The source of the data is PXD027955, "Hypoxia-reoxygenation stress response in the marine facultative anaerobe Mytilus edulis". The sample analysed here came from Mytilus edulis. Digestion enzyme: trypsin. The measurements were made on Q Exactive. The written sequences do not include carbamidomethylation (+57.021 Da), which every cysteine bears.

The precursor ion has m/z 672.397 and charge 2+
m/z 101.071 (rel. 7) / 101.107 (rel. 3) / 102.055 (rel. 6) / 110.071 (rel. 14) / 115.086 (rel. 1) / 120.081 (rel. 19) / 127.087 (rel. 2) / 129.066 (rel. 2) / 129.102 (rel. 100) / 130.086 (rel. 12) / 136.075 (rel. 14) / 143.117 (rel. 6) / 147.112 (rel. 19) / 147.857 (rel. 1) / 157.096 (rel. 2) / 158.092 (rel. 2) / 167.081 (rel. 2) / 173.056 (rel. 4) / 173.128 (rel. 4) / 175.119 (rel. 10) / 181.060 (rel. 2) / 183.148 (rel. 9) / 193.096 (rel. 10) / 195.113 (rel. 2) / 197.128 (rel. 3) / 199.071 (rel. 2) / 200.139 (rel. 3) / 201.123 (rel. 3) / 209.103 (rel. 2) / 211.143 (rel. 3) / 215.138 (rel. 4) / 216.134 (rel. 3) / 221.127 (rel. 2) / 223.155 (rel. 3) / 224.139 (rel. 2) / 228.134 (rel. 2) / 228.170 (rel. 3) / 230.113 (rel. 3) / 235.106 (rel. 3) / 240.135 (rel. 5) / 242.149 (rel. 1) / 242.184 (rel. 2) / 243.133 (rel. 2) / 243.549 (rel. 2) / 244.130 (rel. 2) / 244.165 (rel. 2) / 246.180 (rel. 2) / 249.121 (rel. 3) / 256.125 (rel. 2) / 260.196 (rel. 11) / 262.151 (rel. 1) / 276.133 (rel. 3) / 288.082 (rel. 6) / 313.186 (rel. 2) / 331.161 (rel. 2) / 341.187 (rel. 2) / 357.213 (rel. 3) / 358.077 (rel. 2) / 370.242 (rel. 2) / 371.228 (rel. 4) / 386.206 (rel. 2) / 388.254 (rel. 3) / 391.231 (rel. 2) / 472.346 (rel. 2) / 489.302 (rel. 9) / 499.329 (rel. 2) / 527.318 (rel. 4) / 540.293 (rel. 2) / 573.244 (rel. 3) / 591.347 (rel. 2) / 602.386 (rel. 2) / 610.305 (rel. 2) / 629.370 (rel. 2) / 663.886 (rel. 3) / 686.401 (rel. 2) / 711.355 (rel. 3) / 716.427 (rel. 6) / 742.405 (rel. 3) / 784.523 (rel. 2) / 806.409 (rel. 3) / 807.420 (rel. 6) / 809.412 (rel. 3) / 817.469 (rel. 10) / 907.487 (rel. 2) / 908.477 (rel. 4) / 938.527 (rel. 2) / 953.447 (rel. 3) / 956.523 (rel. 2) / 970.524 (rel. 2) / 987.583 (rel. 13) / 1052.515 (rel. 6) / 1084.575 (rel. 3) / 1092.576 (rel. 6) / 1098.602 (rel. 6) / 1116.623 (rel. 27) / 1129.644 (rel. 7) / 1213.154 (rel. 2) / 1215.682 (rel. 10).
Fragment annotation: 101.071 [immonium Q], 101.107 [a1], 102.055 [immonium E], 129.102 [y1-H2O], 130.086 [y1-NH3], 147.112 [y1], 211.143 [b2-NH3], 228.170 [b2], 242.184 [y2-H2O], 260.196 [y2], 357.213 [b3], 370.242 [y3-H2O], 371.228 [y3-NH3], 388.254 [y3], 489.302 [y4], 527.318 [b5], 602.386 [y5], 663.886 [prec-NH3++], 716.427 [y6], 742.405 [b7], 817.469 [y7], 938.527 [b9-H2O], 987.583 [y9], 1098.602 [y10-H2O], 1116.623 [y10], 1215.682 [y11]
Top candidate: KVEGLTNLTQLK (confidence 0.99)
Elemental formula: C59H106N16O19 | Cleavages seen: 10 of 11 | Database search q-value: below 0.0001 | From protein: PPP1R7 (MEDL_3825, A0A8S3Q1M4) | Measured neutral mass: 1342.779 Da